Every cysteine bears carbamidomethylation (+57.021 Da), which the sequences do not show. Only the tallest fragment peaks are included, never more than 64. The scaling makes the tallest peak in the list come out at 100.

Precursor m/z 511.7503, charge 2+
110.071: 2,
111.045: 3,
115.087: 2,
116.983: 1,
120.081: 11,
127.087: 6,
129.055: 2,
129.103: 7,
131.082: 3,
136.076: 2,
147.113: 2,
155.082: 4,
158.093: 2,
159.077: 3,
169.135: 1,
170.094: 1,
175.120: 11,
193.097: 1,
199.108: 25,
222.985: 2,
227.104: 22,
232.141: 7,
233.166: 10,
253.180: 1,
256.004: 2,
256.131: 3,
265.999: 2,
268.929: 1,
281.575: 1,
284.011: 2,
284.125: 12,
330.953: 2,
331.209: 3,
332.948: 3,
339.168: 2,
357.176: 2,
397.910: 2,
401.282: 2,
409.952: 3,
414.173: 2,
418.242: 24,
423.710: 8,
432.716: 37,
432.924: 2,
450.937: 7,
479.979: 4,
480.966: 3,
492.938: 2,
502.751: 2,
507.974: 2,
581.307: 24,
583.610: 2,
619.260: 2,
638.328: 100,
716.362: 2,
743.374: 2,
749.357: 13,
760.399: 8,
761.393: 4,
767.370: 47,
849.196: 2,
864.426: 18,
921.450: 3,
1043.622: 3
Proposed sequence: TGPEGYSVGR (near certain)
Protein match: Probable ATP-dependent RNA helicase DDX43 (DDX43, Q9NXZ2)
Protein positions: 38-47
Measured neutral mass: 1021.486 Da
Order taken from the database: none
Assignments: 638.328 -> y(6), 767.370 -> y(7), 432.716 -> y(8) 2+, 199.108 -> internal PE-CO, 581.307 -> y(5), 418.242 -> y(4), 227.104 -> internal PE, 864.426 -> y(8), 749.357 -> y(7)-H2O, 284.125 -> internal GPE, 175.120 -> y(1), 423.710 -> y(8)-H2O 2+, 232.141 -> y(2), 127.087 -> internal GP-CO, 155.082 -> internal GP, 256.131 -> b(3), 131.082 -> a(2), 921.450 -> y(9), 159.077 -> b(2), 331.209 -> y(3), 502.751 -> p-H2O 2+, 158.093 -> y(1)-NH3, 136.076 -> imm Y

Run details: Sample: Homo sapiens. enzyme=trypsin. Fragmentation mode: HCD.